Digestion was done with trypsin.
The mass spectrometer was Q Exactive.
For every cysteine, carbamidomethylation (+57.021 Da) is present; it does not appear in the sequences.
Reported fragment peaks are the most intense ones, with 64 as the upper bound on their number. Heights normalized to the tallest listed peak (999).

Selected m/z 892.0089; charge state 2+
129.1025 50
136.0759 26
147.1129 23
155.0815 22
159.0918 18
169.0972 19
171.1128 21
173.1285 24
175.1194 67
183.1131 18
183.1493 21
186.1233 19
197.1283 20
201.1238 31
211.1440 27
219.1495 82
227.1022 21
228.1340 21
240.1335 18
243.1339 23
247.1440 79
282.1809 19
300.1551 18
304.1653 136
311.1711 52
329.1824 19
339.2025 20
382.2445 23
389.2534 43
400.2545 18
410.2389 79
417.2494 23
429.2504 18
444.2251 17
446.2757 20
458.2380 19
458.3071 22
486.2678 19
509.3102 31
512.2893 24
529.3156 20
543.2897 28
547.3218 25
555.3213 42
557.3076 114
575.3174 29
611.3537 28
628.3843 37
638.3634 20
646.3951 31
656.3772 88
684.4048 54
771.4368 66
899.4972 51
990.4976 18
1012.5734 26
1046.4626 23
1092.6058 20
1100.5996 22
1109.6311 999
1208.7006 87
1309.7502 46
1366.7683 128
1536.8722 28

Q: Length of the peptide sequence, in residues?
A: Residue count: 17.

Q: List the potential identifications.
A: FVGLGTVPLQSPELAVR, secure, 99%

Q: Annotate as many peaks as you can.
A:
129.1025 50 ?
136.0759 26 ?
147.1129 23 ?
155.0815 22 ?
159.0918 18 ?
169.0972 19 ?
171.1128 21 internal GL
173.1285 24 internal TV-CO
175.1194 67 y1
183.1131 18 internal TV-H2O
183.1493 21 internal PL-CO
186.1233 19 ?
197.1283 20 internal VP
201.1238 31 internal TV
211.1440 27 internal PL
219.1495 82 a2
227.1022 21 internal PE
228.1340 21 internal GLG
240.1335 18 ?
243.1339 23 internal EL
247.1440 79 b2
282.1809 19 ?
300.1551 18 ?
304.1653 136 b3
311.1711 52 internal LQS-H2O
329.1824 19 internal LQS
339.2025 20 internal PLQ
382.2445 23 ?
389.2534 43 a4
400.2545 18 ?
410.2389 79 ?
417.2494 23 b4
429.2504 18 ?
444.2251 17 ?
446.2757 20 ?
458.2380 19 ?
458.3071 22 y4
486.2678 19 ?
509.3102 31 ?
512.2893 24 ?
529.3156 20 ?
543.2897 28 ?
547.3218 25 a6
555.3213 42 y10²⁺
557.3076 114 b6-H2O
575.3174 29 b6
611.3537 28 ?
628.3843 37 ?
638.3634 20 ?
646.3951 31 ?
656.3772 88 b7-H2O
684.4048 54 y6
771.4368 66 b8
899.4972 51 y8
990.4976 18 ?
1012.5734 26 b10
1046.4626 23 ?
1092.6058 20 y10-NH3
1100.5996 22 ?
1109.6311 999 y10
1208.7006 87 y11
1309.7502 46 y12
1366.7683 128 y13
1536.8722 28 y15

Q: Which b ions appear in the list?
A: b2, b3, b4, b6, b8 and b10.